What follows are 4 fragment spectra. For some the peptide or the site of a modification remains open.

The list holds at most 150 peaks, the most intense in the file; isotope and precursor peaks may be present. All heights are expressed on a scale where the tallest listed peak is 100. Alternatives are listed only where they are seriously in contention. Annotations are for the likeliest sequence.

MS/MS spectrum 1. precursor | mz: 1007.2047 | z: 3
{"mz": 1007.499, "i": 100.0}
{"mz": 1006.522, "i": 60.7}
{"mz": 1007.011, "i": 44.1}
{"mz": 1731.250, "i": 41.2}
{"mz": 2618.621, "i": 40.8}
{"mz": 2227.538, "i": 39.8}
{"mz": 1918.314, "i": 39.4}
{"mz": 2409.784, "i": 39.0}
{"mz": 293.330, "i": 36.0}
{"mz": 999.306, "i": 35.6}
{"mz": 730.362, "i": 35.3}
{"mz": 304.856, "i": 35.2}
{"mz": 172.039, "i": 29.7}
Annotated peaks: [(730.362, "b7")]
Proposed peptide: HSHASLPIIQKPQNKIKEFADEDVFK (45%)

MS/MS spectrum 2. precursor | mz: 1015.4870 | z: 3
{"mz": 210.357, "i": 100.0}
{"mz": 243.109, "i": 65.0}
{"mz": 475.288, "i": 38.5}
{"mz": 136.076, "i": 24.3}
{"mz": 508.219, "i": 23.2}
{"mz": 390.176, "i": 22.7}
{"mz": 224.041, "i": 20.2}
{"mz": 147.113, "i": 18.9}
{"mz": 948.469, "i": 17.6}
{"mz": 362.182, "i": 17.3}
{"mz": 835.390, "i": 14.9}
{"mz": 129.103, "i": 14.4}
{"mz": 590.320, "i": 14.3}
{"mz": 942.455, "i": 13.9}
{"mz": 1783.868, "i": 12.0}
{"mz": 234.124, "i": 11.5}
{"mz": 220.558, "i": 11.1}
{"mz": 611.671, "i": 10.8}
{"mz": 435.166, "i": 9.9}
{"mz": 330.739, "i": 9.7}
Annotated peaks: none made
Proposed peptide: not identified

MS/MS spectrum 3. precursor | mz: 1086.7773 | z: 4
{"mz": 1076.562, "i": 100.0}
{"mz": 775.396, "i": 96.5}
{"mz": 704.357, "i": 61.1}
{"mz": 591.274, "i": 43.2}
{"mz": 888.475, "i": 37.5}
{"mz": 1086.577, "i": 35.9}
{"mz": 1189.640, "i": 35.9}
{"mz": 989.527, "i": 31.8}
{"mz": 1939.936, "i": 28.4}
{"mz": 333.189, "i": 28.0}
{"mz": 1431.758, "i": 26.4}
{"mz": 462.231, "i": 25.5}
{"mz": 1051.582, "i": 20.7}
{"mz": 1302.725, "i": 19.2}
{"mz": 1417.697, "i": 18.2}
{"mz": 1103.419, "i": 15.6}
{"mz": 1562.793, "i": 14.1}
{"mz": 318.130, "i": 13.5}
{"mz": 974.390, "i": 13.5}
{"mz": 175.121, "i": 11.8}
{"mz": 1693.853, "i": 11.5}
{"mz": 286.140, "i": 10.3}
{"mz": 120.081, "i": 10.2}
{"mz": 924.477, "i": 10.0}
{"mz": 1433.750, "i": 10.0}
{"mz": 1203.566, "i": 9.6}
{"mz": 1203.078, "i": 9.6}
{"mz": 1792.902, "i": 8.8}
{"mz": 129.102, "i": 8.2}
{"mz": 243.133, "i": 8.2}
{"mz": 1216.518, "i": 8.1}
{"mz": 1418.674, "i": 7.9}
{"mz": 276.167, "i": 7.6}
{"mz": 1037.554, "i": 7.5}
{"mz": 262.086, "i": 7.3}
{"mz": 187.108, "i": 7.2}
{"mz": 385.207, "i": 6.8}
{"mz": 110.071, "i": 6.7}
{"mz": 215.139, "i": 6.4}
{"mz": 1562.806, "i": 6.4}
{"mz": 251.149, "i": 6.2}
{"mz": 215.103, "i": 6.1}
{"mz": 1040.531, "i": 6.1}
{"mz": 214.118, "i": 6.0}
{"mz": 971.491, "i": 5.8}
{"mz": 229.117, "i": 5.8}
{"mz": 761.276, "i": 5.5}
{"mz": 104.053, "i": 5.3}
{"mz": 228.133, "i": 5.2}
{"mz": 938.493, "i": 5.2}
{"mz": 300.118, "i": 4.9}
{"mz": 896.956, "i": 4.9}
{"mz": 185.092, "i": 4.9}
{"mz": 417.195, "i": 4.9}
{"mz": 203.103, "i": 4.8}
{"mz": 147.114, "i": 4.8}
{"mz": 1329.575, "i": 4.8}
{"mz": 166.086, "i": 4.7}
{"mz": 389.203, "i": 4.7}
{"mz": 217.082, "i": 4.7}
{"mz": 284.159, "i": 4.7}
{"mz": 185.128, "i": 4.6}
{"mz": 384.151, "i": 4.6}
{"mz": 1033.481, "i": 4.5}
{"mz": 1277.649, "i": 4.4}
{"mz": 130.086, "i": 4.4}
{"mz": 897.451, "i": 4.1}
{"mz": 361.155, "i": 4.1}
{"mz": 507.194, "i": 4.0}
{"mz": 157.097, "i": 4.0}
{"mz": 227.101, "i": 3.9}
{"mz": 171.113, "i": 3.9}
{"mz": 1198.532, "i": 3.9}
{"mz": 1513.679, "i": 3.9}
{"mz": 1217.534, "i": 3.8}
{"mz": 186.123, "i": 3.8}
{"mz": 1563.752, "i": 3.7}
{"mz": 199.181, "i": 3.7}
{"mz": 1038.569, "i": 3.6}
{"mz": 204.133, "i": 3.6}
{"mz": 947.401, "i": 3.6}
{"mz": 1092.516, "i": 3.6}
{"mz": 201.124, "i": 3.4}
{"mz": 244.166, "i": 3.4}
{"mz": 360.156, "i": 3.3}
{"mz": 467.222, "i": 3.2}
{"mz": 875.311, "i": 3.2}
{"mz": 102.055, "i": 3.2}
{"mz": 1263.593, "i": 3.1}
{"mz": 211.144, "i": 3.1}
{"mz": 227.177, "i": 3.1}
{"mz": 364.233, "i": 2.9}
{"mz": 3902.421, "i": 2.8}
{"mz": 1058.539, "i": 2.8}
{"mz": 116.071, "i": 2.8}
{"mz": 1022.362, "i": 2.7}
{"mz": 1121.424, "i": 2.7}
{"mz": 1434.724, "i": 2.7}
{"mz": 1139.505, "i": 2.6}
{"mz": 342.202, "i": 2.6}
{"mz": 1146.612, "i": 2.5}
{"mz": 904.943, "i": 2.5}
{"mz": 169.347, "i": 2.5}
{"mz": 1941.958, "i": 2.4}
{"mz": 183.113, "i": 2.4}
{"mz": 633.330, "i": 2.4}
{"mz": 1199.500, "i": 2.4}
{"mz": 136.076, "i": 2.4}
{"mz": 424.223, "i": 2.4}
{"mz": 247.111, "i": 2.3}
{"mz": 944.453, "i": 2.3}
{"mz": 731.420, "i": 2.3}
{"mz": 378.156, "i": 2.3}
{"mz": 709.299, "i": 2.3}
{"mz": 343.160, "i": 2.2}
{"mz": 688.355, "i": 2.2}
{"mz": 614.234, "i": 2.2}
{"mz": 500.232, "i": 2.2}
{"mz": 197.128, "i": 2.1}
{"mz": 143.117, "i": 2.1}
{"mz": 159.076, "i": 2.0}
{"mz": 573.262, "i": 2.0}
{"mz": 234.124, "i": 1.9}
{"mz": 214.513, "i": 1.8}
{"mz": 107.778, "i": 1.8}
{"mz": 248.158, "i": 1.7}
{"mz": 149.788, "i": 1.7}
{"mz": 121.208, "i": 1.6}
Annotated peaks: [(175.121, "y1"), (276.167, "y2"), (333.189, "y3"), (462.231, "y4"), (591.274, "y5"), (704.357, "y6"), (775.396, "y7"), (888.475, "y8"), (989.527, "y9"), (1076.562, "y10"), (1189.640, "y11"), (1302.725, "y12"), (1431.758, "y13"), (1203.078, "y22²⁺"), (203.103, "b2"), (318.130, "b3"), (417.195, "b4"), (688.355, "b7"), (938.493, "b9"), (1051.582, "b10"), (1433.750, "b14"), (1562.806, "b15"), (1693.853, "b16"), (1792.902, "b17"), (896.956, "b17²⁺"), (1939.936, "b18"), (1941.958, "b36²⁺"), (573.262, "y5-H2O"), (1058.539, "y10-H2O"), (185.092, "b2-H2O"), (300.118, "b3-H2O"), (500.232, "b5-H2O"), (389.203, "a4"), (129.102, "internal-GV-CO"), (143.117, "internal-GI-CO"), (157.097, "internal-GV"), (159.076, "internal-TG"), (171.113, "internal-GI"), (183.113, "internal-VT-H2O"), (185.128, "internal-IA"), (186.123, "internal-NV-CO"), (187.108, "internal-DV-CO"), (197.128, "internal-TI-H2O"), (199.181, "internal-II-CO"), (201.124, "internal-VT"), (211.144, "internal-LP"), (214.118, "internal-NV"), (215.103, "internal-DV"), (215.139, "internal-TI"), (217.082, "internal-TD"), (227.101, "internal-PE"), (227.177, "internal-II"), (229.117, "internal-VE"), (243.133, "internal-EL"), (247.111, "internal-VM[+15.9949]"), (251.149, "internal-IH"), (262.086, "internal-M[+15.9949]N"), (286.140, "internal-EGV"), (342.202, "internal-VEL"), (343.160, "internal-NVE"), (360.156, "internal-VEM"), (361.155, "internal-M[+15.9949]NV"), (364.233, "internal-IIH"), (384.151, "internal-PGDN"), (507.194, "internal-EMVM[+15.9949]"), (102.055, "imm E"), (104.053, "imm M"), (110.071, "imm H"), (897.451, "b17²⁺+i")]
Proposed peptide: TTDVTGIIHLPEGVEMVM[+15.9949]PGDNTEM[+15.9949]NVELISTIAIEEGTR (98%)
Elemental formula: C183H303N47O68S3; Mass error: -1.3 ppm

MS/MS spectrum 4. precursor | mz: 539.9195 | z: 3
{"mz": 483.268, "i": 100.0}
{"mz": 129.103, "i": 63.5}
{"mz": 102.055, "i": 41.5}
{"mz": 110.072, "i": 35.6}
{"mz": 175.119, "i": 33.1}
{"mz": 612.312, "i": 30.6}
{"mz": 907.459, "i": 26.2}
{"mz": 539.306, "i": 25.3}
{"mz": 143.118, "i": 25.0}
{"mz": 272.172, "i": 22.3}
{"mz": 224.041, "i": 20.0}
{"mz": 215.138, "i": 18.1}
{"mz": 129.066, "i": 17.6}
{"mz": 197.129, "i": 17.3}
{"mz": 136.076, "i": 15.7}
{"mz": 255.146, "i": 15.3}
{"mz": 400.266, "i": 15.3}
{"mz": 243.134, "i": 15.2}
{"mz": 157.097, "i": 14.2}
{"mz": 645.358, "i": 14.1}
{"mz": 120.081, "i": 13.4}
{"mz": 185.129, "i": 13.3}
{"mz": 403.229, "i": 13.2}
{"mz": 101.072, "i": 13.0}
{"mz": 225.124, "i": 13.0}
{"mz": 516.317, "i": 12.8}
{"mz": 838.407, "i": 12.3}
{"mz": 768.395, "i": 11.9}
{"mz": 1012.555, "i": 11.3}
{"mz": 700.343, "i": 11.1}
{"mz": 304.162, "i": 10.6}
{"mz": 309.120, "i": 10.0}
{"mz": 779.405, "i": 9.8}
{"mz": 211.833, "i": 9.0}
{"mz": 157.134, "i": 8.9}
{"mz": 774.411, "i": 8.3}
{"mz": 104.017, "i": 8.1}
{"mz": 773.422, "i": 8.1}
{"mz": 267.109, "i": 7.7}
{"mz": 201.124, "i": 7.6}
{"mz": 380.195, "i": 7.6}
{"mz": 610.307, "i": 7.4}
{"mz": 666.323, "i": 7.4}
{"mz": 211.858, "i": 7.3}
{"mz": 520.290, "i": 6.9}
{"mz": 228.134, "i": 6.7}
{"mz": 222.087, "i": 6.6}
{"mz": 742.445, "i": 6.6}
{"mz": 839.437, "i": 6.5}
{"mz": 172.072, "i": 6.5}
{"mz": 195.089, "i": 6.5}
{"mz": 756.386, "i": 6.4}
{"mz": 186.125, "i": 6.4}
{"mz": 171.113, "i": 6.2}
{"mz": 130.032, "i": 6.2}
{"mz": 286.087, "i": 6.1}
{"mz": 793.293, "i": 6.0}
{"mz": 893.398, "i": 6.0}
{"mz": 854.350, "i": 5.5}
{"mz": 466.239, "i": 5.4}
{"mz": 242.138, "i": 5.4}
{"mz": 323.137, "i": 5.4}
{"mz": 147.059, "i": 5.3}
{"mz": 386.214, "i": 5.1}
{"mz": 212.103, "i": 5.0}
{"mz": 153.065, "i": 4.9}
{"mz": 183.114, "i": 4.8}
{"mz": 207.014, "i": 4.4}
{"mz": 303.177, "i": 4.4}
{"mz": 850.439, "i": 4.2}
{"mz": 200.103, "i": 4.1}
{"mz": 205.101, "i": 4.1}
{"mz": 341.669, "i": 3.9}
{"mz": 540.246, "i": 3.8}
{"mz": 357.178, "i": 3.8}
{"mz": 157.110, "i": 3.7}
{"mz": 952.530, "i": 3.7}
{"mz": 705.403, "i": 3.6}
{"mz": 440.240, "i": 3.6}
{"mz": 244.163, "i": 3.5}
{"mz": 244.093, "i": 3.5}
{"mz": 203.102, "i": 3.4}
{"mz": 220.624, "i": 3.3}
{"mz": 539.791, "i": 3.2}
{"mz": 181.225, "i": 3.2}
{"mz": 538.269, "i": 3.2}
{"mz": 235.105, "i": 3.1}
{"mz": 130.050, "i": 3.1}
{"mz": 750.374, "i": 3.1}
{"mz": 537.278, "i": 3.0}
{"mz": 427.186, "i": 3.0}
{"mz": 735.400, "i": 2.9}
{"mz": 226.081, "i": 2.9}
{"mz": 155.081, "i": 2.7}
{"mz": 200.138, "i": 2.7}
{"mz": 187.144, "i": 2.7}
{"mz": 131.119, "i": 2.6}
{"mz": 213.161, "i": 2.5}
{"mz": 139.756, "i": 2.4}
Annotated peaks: none made
Proposed peptide: no peptide assigned

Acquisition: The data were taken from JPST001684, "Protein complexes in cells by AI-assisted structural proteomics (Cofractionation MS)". Source species: Bacillus subtilis subsp. subtilis str. 168. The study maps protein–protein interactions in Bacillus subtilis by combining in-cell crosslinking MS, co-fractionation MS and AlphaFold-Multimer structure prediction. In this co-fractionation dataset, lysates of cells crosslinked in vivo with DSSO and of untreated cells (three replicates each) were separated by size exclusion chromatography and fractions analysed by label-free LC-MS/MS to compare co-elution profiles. Protein digestion was performed with trypsin. Data acquired on Q Exactive.